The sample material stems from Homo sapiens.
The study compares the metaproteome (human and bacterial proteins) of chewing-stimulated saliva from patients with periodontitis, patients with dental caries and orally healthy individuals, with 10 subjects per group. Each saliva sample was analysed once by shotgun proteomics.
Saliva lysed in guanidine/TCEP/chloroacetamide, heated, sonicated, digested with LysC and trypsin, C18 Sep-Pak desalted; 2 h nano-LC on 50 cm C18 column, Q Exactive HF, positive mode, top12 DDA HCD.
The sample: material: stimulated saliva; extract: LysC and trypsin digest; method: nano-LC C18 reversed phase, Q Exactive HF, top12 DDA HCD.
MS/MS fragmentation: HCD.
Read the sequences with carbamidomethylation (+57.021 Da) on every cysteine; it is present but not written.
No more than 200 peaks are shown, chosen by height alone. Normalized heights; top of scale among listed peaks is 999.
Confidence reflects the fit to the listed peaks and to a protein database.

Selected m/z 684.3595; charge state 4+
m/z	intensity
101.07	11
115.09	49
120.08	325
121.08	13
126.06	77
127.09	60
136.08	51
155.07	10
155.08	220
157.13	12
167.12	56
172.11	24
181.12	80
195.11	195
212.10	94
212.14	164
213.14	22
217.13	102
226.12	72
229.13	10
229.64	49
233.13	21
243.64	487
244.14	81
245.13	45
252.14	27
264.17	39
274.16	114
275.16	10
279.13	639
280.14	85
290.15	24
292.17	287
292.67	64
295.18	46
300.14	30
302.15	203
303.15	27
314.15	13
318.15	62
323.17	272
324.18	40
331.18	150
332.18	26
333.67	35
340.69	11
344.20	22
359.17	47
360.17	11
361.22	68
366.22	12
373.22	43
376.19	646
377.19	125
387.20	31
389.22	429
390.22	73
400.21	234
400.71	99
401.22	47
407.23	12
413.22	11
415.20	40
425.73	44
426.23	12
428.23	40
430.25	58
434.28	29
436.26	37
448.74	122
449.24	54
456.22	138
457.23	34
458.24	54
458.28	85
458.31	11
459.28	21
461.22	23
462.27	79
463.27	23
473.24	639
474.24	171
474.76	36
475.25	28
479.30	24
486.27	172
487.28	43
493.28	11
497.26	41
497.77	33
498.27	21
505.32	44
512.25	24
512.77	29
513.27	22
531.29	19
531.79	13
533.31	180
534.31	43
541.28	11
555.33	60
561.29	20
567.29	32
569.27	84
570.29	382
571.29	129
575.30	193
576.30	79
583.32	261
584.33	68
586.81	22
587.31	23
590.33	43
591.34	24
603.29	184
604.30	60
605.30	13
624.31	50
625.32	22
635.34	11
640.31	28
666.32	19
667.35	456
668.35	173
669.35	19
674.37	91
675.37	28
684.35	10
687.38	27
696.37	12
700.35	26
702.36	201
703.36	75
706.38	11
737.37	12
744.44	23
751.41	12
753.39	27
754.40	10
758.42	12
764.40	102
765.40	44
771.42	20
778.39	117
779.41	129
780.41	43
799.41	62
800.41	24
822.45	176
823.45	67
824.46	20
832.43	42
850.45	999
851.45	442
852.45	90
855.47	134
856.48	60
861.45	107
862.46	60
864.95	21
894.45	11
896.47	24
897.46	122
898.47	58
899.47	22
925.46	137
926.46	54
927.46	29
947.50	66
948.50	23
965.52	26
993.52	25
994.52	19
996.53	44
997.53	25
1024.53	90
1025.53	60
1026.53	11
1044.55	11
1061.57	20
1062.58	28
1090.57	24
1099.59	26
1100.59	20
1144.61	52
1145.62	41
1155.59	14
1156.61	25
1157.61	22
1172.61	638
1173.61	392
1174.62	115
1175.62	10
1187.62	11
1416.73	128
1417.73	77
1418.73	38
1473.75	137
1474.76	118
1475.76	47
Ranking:
  GPYPPGPLAPPQPFGPGFVPPPPPPPY: very strong
Molecular formula: C138H188N28O31
Error: +3.4 ppm
Explained intensity: 70%
Backbone bonds with an ion: 20 of 26
Protein match: Submaxillary gland androgen-regulated protein 3B (SMR3B, P02814)
Organism: Homo sapiens
Precursor neutral mass: 2733.409 Da
Identified fragments:
101.07  immonium Q
120.08  immonium F
121.08  immonium F isotope
127.09  a2
136.08  immonium Y
155.08  b2
167.12  internal-PP-CO
195.11  internal-PP
212.10  internal-GPG
217.13  internal-PF-CO
226.12  internal-PQ
245.13  internal-PF
252.14  internal-PPG
279.13  y2
280.14  y2 isotope
290.15  a3
292.17  internal-PPP
300.14  b3-H2O
302.15  internal-PFG
303.15  internal-PFG isotope
318.15  b3
323.17  internal-PPQ
324.18  internal-PPQ isotope
344.20  internal-FVP
359.17  internal-FGPG
360.17  internal-FGPG isotope
376.19  y3
377.19  y3 isotope
387.20  a4
389.22  internal-PPPP
390.22  internal-PPPP isotope
401.22  internal-PGFV
415.20  b4
436.26  internal-PGPLA
456.22  internal-PFGPG
457.23  internal-PFGPG isotope
462.27  internal-PPGPL
463.27  internal-PPGPL isotope
473.24  y4
474.24  y4 isotope
475.25  y4 2nd isotope
486.27  internal-PPPPP
487.28  internal-PPPPP isotope
498.27  internal-PGFVP
512.25  b5
533.31  internal-PPGPLA
534.31  internal-PPGPLA isotope
541.28  a6
567.29  internal-PPQPF
569.27  b6
570.29  y5
571.29  y5 isotope
583.32  internal-PPPPPP
584.33  internal-PPPPPP isotope
603.29  internal-PFGPGF
604.30  internal-PFGPGF isotope
605.30  internal-PFGPGF 2nd isotope
624.31  internal-PPQPFG
625.32  internal-PPQPFG isotope
666.32  b7
667.35  y6
668.35  y6 isotope
669.35  y6 2nd isotope
684.35  precursor^4+
751.41  a8
764.40  y7
765.40  y7 isotope
779.41  b8
780.41  b8 isotope
822.45  a9
823.45  a9 isotope
824.46  a9 2nd isotope
832.43  b9-H2O
850.45  b9
851.45  b9 isotope
852.45  b9 2nd isotope
861.45  y8
862.46  y8 isotope
947.50  b10
948.50  b10 isotope
1044.55  b11
1144.61  a12
1145.62  a12 isotope
1155.59  b12-NH3
1172.61  b12
1173.61  b12 isotope
1174.62  b12 2nd isotope
1175.62  b12 3rd isotope
1416.73  b14
1417.73  b14 isotope
1418.73  b14 2nd isotope
1473.75  b15
1474.76  b15 isotope
1475.76  b15 2nd isotope